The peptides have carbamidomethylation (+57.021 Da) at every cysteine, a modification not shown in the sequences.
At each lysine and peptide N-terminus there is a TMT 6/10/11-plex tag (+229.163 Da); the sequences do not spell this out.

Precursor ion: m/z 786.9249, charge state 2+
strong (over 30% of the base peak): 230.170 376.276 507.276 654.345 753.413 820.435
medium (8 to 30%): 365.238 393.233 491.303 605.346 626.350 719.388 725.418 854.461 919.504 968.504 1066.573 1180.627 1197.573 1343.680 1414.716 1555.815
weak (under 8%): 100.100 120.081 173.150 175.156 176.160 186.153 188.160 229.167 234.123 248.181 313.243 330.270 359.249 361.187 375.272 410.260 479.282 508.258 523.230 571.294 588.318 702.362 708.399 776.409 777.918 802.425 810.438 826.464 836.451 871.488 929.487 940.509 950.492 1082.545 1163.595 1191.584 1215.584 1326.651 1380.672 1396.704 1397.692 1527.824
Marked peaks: Imm-F at 120.081, tag ion at 230.170, y1-NH3 at 359.249, internal NFV at 361.187, a1 at 365.238, y1 at 376.276, b1 at 393.233, a2 at 479.282, y2 at 491.303, b2 at 507.276, y3-NH3 at 588.318, y3 at 605.346, a3 at 626.350, b3 at 654.345, y4-NH3 at 702.362, y4 at 719.388, a4 at 725.418, b4 at 753.413, precursor-H2O++ at 777.918, y5-H2O at 802.425, y5 at 820.435, a5 at 826.464, b5-H2O at 836.451, b5 at 854.461, y6 at 919.504, a6 at 940.509, b6-H2O at 950.492, b6 at 968.504, y7 at 1066.573, b7 at 1082.545, y8-NH3 at 1163.595, b8 at 1197.573
Possible peptides:
1. YNFVTNNDK (very strong, 99%)
Elemental formula: C65[13C]8H111N15[15N]2O21
Calculated monoisotopic mass: 1571.8350 Da
Intensity explained: 80%
Observed mass: 1571.835 Da
Residues the ladder does not order: none

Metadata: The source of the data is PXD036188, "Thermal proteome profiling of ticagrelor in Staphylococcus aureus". The sample was taken from Staphylococcus aureus. Conditions of this sample: tmt mix: ticagrelor doses and temperatures (2D thermal proteome profiling). Cleavage enzyme: trypsin. What were the spectra measured on? Q Exactive.